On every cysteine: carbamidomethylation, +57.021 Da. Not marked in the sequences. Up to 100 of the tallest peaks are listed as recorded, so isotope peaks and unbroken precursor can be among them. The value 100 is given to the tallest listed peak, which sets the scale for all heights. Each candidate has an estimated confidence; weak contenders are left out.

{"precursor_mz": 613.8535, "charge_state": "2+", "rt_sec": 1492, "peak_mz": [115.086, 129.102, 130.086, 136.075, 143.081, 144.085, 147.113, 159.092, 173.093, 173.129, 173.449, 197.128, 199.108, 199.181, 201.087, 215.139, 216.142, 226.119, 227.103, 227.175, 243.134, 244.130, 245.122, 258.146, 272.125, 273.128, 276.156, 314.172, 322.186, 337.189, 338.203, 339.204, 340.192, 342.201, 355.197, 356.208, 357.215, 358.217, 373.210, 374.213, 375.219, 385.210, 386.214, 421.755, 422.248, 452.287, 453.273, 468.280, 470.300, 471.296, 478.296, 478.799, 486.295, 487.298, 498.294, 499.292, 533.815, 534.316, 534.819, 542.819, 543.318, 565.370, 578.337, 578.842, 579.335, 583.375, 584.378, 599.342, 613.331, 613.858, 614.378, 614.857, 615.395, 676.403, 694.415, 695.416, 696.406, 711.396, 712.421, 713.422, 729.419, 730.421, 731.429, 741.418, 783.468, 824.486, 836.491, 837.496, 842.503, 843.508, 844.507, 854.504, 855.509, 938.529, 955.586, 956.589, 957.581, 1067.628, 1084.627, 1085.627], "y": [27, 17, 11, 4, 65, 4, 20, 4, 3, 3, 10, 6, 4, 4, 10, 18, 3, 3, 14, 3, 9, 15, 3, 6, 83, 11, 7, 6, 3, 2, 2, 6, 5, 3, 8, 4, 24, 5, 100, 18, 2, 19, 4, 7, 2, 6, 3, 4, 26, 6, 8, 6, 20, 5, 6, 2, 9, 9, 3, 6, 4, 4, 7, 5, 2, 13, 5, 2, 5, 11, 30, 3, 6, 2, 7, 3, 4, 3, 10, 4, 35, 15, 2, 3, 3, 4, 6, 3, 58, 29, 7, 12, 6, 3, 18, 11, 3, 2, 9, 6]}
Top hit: AAEILDKLPEK, confident, 99%
Modified residues: none
Chemical formula: C55H95N13O18
Calculated mass: 1225.6918 Da
Matched intensity: 83%
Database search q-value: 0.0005
Neutral mass: 1225.692 Da
Ion assignments: 115.086 -> a2+, 129.102 -> y1-H2O+, 130.086 -> y1-NH3+, 143.081 -> b2+, 144.085 -> b2+ 13C, 147.113 -> y1+, 173.093 -> internal AE-CO, 199.108 -> internal PE-CO, 199.181 -> internal IL-CO, 201.087 -> internal AE, 215.139 -> internal EI-CO, 216.142 -> internal EI-CO 13C, 227.103 -> internal PE, 227.175 -> internal IL, 243.134 -> internal EI, 244.130 -> a3+, 258.146 -> y2-H2O+, 272.125 -> b3+, 273.128 -> b3+ 13C, 276.156 -> y2+, 314.172 -> internal AEI, 342.201 -> internal ILD, 355.197 -> y3-H2O+, 356.208 -> y6-H2O++, 357.215 -> a4+, 358.217 -> a4+ 13C, 373.210 -> y3+, 374.213 -> y3+ 13C, 375.219 -> y3+ 13C2, 385.210 -> b4+, 386.214 -> b4+ 13C, 421.755 -> y7++, 468.280 -> y4-H2O+, 470.300 -> a5+, 478.296 -> y8++, 478.799 -> y8++ 13C, 486.295 -> y4+, 487.298 -> y4+ 13C, 498.294 -> b5+, 499.292 -> b5+ 13C, 533.815 -> y9-H2O++, 534.316 -> y9-H2O++ 13C, 534.819 -> y9-H2O++ 13C2, 542.819 -> y9++, 543.318 -> y9++ 13C, 578.337 -> y10++, 578.842 -> y10++ 13C, 613.858 -> precursor++, 713.422 -> a7+, 729.419 -> y6+, 730.421 -> y6+ 13C, 731.429 -> y6+ 13C2, 741.418 -> b7+, 824.486 -> y7-H2O+, 836.491 -> b8-H2O+, 837.496 -> b8-H2O+ 13C, 842.503 -> y7+, 843.508 -> y7+ 13C, 844.507 -> y7+ 13C2, 854.504 -> b8+, 855.509 -> b8+ 13C, 955.586 -> y8+, 956.589 -> y8+ 13C, 1084.627 -> y9+, 1085.627 -> y9+ 13C

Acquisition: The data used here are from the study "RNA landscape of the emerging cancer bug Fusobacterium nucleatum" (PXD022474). Organism: Fusobacterium nucleatum subsp. nucleatum ATCC 23726. Conditions of this sample: strain: ATCC 23726. The digest was prepared with trypsin. Acquisition: HCD on Orbitrap Fusion.